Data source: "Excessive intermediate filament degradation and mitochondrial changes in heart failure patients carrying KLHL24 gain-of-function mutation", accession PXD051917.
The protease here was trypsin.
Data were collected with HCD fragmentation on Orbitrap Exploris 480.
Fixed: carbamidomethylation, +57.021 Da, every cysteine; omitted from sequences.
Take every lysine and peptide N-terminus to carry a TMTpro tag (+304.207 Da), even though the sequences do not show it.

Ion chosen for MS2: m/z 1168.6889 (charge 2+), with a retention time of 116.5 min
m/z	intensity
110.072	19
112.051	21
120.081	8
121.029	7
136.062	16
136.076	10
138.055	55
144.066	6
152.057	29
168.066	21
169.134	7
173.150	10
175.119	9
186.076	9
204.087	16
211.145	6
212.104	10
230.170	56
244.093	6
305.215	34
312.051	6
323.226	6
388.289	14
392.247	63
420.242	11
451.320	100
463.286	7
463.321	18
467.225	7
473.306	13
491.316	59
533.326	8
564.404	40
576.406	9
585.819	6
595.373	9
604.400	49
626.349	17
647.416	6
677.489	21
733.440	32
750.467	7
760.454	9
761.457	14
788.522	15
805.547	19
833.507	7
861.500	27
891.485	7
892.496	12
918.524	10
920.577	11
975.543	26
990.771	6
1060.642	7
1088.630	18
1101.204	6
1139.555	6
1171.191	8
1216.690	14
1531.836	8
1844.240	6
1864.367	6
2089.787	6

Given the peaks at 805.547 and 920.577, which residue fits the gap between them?
Taking the difference yields 115.030, in agreement with aspartate (D), residue mass 115.027.

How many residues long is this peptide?
Its length is 16 residues.

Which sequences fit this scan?
SVIEQGGIQTVDQLIK [0.99]

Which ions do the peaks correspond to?
451.320 (y1), 564.404 (y2), 677.489 (y3), 805.547 (y4), 920.577 (y5), 392.247 (b1), 491.316 (b2), 604.400 (b3), 733.440 (b4), 861.500 (b5), 918.524 (b6), 975.543 (b7), 1088.630 (b8), 1216.690 (b9), 1531.836 (b12), 788.522 (y4-NH3), 473.306 (b2-H2O), 463.321 (a2), 576.406 (a3), 833.507 (a5), 244.093 (internal DQ), 305.215 (tag ion)